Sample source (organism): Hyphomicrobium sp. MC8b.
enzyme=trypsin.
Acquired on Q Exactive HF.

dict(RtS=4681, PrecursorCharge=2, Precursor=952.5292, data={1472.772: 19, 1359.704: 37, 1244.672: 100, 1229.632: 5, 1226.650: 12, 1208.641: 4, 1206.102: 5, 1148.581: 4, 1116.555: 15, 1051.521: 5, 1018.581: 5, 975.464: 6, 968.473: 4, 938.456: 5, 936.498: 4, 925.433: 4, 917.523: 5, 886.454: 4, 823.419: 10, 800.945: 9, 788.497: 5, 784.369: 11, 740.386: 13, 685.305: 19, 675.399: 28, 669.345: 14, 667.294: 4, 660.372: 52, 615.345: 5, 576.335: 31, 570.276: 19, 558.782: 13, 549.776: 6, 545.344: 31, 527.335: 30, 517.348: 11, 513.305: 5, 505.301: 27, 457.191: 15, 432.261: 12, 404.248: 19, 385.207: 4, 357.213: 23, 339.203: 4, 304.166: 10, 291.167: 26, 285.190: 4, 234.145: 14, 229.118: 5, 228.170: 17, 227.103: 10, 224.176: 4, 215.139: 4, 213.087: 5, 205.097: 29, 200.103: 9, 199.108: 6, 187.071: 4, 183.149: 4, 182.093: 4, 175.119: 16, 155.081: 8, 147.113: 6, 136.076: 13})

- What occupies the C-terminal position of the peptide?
  Lysine, K.

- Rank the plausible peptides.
  FGVKLDPETEIVATLGSK, high, 90%

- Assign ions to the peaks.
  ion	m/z
y12	1244.67
b6	660.37
y13	1359.70
b5	545.34
y6	576.34
b5-H2O	527.34
b2	205.10
y7	675.40
y5	505.30
y3	291.17
internal KLD	357.21
y4	404.25
internal PETEI	570.28
y14	1472.77
internal VK	228.17
internal PETE	457.19
b10	1116.56
y2	234.15
internal PETEIV	669.35
b10++	558.78
b4	432.26
y12-H2O	1226.65
a5	517.35
internal PE	227.10
b3	304.17
y15++	800.95
internal PE-CO	199.11
b10-H2O++	549.78
y1	147.11
internal DP	213.09
y10	1018.58
y8	788.50
internal LD	229.12
b11	1229.63
y9	917.52
internal GVK	285.19
internal TL	215.14

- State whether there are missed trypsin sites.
  1, located after K4.